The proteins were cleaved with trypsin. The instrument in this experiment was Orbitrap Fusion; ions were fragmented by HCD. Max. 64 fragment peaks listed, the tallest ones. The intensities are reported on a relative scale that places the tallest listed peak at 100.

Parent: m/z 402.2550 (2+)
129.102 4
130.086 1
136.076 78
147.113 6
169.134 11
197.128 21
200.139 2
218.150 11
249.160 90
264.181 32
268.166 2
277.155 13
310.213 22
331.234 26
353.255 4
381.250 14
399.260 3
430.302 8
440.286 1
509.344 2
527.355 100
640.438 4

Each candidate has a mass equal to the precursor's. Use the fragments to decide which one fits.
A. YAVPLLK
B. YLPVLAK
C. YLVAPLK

B, which is YLPVLAK.

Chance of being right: 99%
Peaks accounted for: y1-18 at 129.102, y1-17 at 130.086, imm(Y) at 136.076, y1 at 147.113, internal-PV-28 at 169.134, internal-PV at 197.128, y2-18 at 200.139, y2 at 218.150, a2 at 249.160, y5^2 at 264.181, b2 at 277.155, internal-LPV at 310.213, y3 at 331.234, internal-PVLA at 381.250, y4 at 430.302, y5 at 527.355, y6 at 640.438